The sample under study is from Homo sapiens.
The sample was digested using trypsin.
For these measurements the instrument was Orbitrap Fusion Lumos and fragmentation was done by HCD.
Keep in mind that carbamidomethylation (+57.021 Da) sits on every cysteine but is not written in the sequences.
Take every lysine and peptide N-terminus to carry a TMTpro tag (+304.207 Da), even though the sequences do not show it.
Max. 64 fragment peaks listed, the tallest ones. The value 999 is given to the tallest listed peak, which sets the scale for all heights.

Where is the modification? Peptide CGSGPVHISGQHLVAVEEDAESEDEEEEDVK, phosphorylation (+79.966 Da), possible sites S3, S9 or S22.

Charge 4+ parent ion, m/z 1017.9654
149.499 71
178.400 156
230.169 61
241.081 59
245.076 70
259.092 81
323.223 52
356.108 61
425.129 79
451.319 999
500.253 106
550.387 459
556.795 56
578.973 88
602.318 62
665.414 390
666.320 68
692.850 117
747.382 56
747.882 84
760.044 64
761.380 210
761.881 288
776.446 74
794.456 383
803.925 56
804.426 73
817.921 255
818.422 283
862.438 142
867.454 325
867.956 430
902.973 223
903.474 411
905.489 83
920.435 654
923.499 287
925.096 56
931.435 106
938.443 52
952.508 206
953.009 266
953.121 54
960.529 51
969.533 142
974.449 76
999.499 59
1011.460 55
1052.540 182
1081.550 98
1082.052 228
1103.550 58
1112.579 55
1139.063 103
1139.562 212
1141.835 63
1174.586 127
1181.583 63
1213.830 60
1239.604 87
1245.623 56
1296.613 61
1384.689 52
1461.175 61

There is a fit between b13^2+ at 817.921, b14^2+ at 867.454 and b15^2+ at 902.973 and S22, and none between b13^2+ at 817.921, b14^2+ at 867.454 and b15^2+ at 902.973 and S9. A modification at S22 accounts for b13^2+ at 817.921, b14^2+ at 867.454 and b15^2+ at 902.973, whereas one at S3 does not. The modification resides on S22; written in full, CGSGPVHISGQHLVAVEEDAES(ph)EDEEEEDVK.

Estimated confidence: 0.99
Matched peaks: y1 = 451.319, y2 = 550.387, y3 = 665.414, y4 = 794.456, y5 = 923.499, y6 = 1052.540, y7 = 1181.583, y8 = 1296.613, b4 = 666.320, b6 = 862.438, b7 = 999.499, b7^2+ = 500.253, b8 = 1112.579, b8^2+ = 556.795, b11 = 1384.689, b11^2+ = 692.850, b12^2+ = 761.380, b13^2+ = 817.921, b14^2+ = 867.454, b15^2+ = 902.973, b15^3+ = 602.318, b16^2+ = 952.508, b18^2+ = 1081.550, b19^2+ = 1139.063, b20^2+ = 1174.586, y4-H2O = 776.446, y5-H2O = 905.489, int(EE-H2O) = 241.081, int(ED) = 245.076, int(EE) = 259.092, b12^2+ 13C = 761.881, b13^2+ 13C = 818.422, b14^2+ 13C = 867.956, b15^2+ 13C = 903.474, b16^2+ 13C = 953.009, b18^2+ 13C = 1082.052, b19^2+ 13C = 1139.562